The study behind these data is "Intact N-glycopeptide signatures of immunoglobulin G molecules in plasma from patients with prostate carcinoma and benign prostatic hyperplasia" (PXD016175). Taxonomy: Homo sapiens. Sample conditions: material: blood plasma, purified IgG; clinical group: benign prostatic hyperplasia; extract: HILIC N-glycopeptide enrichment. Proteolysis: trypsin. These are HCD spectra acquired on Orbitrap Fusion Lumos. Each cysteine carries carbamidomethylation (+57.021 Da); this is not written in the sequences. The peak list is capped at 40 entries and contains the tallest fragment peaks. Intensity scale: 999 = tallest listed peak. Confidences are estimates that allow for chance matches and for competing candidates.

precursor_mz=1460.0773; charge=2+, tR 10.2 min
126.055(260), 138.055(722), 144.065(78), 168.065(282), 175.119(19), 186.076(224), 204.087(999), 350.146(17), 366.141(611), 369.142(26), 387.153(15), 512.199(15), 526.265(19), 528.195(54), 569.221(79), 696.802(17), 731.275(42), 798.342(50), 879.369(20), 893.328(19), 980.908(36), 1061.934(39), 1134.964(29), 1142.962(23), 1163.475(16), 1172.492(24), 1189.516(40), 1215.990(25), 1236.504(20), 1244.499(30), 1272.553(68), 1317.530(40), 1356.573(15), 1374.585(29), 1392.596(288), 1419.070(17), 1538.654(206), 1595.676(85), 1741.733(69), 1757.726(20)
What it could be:
  EEQYN[Glycan:HexNAc3Hex6Fuc1]STYR via the M+2 peak 90%
Formula: C116H181N17O69 | Theoretical neutral mass: 2916.1177 Da | Backbone bonds with an ion: 3 of 8
Peak assignments: 138.055 -> HexNAc fragment oxonium; 144.065 -> HexNAc fragment oxonium; 168.065 -> HexNAc-2H2O oxonium; 175.119 -> y1; 186.076 -> HexNAc-H2O oxonium; 204.087 -> HexNAc oxonium; 366.141 -> HexHexNAc oxonium; 369.142 -> b3-18; 387.153 -> b3; 512.199 -> HexHexNAcFuc oxonium; 526.265 -> y4; 528.195 -> Hex2HexNAc oxonium; 696.802 -> Y1^2; 798.342 -> Y2^2; 879.369 -> Y3^2; 1189.516 -> Y0; 1392.596 -> Y1; 1538.654 -> Y1+Fuc; 1595.676 -> Y2; 1741.733 -> Y2+Fuc; 1757.726 -> Y3